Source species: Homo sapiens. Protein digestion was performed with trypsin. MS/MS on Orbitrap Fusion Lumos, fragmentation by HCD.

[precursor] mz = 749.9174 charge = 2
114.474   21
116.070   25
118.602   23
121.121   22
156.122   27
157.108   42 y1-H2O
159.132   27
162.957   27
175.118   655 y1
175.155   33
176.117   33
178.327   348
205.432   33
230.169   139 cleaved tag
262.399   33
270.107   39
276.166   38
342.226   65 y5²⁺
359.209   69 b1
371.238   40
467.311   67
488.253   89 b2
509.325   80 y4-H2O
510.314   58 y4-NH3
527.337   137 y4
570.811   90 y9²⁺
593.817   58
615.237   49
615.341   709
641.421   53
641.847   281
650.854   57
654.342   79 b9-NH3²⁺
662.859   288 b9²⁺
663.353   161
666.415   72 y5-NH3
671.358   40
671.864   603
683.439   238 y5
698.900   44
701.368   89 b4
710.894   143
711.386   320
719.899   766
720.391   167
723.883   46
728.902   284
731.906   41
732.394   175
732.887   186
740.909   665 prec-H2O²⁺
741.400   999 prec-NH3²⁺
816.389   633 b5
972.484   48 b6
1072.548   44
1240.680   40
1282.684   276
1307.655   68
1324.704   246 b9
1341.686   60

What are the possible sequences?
{"[TMT6plex]-EEVNDRPVRR": "99%"}

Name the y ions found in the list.
y1, y4, y5 and y9.

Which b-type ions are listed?
b1, b2, b4, b5, b6 and b9.

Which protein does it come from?
Protein PRRC2C (PRRC2C, Q9Y520), residues 1003 to 1012.